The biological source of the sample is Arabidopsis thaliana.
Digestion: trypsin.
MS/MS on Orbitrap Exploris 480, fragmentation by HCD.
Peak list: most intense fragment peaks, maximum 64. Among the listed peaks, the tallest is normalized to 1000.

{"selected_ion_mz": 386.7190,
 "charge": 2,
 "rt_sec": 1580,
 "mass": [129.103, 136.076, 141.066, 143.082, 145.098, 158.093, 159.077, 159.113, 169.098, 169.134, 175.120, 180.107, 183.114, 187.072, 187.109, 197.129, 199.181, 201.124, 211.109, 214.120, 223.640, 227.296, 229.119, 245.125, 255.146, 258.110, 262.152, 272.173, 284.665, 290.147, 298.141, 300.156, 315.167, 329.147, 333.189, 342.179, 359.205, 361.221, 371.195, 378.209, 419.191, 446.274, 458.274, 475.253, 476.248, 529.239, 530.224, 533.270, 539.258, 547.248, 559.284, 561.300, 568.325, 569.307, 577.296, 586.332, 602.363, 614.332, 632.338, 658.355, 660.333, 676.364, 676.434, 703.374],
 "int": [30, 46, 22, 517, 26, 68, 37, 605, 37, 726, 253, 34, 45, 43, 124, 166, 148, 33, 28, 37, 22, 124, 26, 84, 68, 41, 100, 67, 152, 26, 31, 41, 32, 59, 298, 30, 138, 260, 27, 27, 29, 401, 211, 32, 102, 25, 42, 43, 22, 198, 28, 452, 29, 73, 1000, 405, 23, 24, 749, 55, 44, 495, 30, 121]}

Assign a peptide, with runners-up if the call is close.
SVQVSPR (strong, 95%)

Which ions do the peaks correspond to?
  158.093 y1-NH3
  159.113 a2
  169.098 b2-H2O
  175.120 y1
  187.109 b2
  255.146 y2-NH3
  272.173 y2
  284.665 y5-H2O(2+)
  298.141 b3-NH3
  315.167 b3
  342.179 y3-NH3
  359.205 y3
  378.209 parent-NH3(2+)
  458.274 y4
  568.325 y5-H2O
  569.307 y5-NH3
  586.332 y5